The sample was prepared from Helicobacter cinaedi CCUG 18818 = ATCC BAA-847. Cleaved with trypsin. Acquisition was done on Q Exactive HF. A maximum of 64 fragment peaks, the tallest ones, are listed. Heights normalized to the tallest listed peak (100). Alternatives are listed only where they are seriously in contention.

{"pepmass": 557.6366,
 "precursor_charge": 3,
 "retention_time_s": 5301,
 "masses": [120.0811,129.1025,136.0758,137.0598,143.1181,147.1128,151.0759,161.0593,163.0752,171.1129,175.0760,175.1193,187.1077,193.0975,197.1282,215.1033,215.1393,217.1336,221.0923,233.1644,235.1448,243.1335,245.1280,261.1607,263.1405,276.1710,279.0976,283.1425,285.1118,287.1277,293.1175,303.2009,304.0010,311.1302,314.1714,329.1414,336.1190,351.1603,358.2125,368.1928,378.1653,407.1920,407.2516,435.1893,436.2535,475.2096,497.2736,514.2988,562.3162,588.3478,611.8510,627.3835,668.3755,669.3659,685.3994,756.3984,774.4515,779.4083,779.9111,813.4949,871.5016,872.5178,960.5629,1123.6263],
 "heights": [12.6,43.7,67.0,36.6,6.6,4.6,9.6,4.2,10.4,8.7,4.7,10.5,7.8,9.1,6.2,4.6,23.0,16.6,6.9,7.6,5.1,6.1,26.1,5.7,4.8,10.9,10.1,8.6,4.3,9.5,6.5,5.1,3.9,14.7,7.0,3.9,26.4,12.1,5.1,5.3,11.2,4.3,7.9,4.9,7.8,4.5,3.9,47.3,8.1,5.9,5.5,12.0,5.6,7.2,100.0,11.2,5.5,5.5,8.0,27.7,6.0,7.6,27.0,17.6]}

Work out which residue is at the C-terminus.
Arginine (R).

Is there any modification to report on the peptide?
No modification to report.

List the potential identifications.
LGYDVYFKPTQAIR 99%

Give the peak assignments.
{"y1": 175.1193, "y5": 588.3478, "y6": 685.3994, "y7": 813.4949, "y7^2+": 407.2516, "y8": 960.5629, "y9": 1123.6263, "y9^2+": 562.3162, "y10^2+": 611.8510, "y11^2+": 669.3659, "y13^2+": 779.4083, "b2": 171.1129, "y6-NH3": 668.3755, "a2": 143.1181, "internal-GYD": 336.1190, "internal-YDV": 378.1653, "internal-GYDV": 435.1893, "Imm-F": 120.0811, "Imm-Y": 136.0758, "y13^2+ M+1": 779.9111}

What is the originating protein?
Outer membrane protein (HCCG_00843, A0ABN0B9P9), residues 90 to 103; number of other genes with the same peptide: 1.

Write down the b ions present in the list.
b2.

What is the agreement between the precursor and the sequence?
Error +3.1 ppm vs. calculated m/z 557.6349.

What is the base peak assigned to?
m/z: 685.3994 | Ion: y6 | Description: the last 6 residues (PTQAIR), charge 1+